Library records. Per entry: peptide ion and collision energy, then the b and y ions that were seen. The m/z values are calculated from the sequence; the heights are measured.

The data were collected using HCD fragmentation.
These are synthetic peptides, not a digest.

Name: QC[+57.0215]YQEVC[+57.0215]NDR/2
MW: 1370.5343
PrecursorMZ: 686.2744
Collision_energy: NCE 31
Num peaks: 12
175.119 32 y1
289.096 33 b2
290.146 7 y2
404.189 17 y3
452.160 21 b3
564.219 96 y4
622.245 2 y9^2+
663.288 90 y5
792.331 100 y6
920.389 68 y7
1083.452 90 y8
1243.483 11 y9

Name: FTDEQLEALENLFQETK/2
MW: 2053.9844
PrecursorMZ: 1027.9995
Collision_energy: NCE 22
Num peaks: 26
147.113 16 y1
248.160 32 y2
249.123 8 b2
364.150 8 b3
377.203 41 y3
493.193 27 b4
505.262 58 y4
621.251 48 b5
652.330 59 y5
734.336 62 b6
765.414 19 y6
781.907 5 y13^2+
863.378 58 b7
879.457 59 y7
934.415 52 b8
1008.500 100 y8
1047.499 45 b9
1121.584 66 y9
1176.542 29 b10
1192.621 96 y10
1290.585 7 b11
1321.663 88 y11
1403.669 21 b12
1434.747 43 y12
1550.737 11 b13
1562.806 12 y13

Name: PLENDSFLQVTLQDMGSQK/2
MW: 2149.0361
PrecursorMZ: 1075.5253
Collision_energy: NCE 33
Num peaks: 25
147.113 10 y1
211.144 45 b2
275.171 9 y2
340.187 44 b3
362.203 12 y3
419.225 35 y4
454.230 26 b4
550.265 62 y5
569.257 58 b5
656.289 11 b6
665.292 60 y6
793.351 33 y7
803.357 16 b7
906.435 44 y8
916.441 16 b8
1007.483 100 y9
1044.500 22 b9
1106.551 61 y10
1143.568 12 b10
1234.610 43 y11
1244.616 3 b11
1347.694 38 y12
1494.762 13 y13
1581.794 13 y14
1696.821 4 y15

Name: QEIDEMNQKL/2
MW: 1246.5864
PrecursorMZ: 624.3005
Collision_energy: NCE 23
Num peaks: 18
132.102 11 y1
258.108 47 b2
260.197 36 y2
371.193 16 b3
388.255 15 y3
439.208 3 y7^2+
486.219 5 b4
495.750 19 y8^2+
502.298 39 y4
558.753 9 b9^2+
560.271 3 y9^2+
633.339 56 y5
746.303 12 b6
762.381 33 y6
877.408 100 y7
988.404 8 b8
990.492 72 y8
1119.535 7 y9

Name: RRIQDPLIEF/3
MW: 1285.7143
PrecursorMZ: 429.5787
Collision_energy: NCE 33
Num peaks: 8
166.086 75 y1
335.193 100 b5^2+
383.720 16 b6^2+
440.262 63 b7^2+
496.804 19 b8^2+
561.325 22 b9^2+
669.379 11 b5
879.516 6 b7

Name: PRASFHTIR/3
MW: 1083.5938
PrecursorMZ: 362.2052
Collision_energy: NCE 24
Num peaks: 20
175.119 13 y1
195.129 1 y3^2+
206.619 2 b4^2+
254.161 4 b2
263.658 28 y4^2+
280.153 1 b5^2+
288.203 15 y2
325.198 1 b3
337.193 2 y5^2+
348.682 22 b6^2+
380.709 1 y6^2+
389.251 100 y3
399.206 6 b7^2+
412.230 19 b4
416.227 3 y7^2+
455.748 3 b8^2+
526.310 18 y4
559.299 64 b5
673.378 1 y5
696.358 2 b6

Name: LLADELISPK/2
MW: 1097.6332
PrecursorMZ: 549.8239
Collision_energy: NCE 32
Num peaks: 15
147.113 13 y1
227.175 44 b2
244.166 19 y2
298.213 4 b3
331.198 29 y3
401.221 13 y7^2+
413.239 4 b4
493.282 3 y9^2+
542.282 7 b5
557.366 6 y5
655.366 3 b6
686.408 13 y6
801.435 19 y7
872.472 100 y8
985.556 17 y9

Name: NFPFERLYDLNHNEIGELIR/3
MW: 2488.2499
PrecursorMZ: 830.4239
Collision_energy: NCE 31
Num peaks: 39
175.119 24 y1
262.119 21 b2
288.203 3 y2
359.171 5 b3
401.287 14 y3
530.330 2 y4
540.793 50 y9^2+
587.351 37 y5
597.815 12 y10^2+
635.282 1 b5
648.325 2 b10^2+
654.357 28 y11^2+
700.435 34 y6
705.346 1 b11^2+
711.870 5 y12^2+
773.875 15 b12^2+
791.383 3 b6
793.402 5 y13^2+
829.478 40 y7
830.897 18 b13^2+
849.944 3 y14^2+
895.418 17 b14^2+
904.468 4 b7
927.995 5 y15^2+
943.521 72 y8
951.960 5 b15^2+
980.471 1 b16^2+
992.516 4 y16^2+
1044.992 6 b17^2+
1066.050 7 y17^2+
1067.531 5 b8
1080.580 14 y9
1101.534 3 b18^2+
1114.577 100 y18^2+
1182.558 33 b9
1194.623 5 y10
1295.642 9 b10
1307.707 6 y11
1409.685 21 b11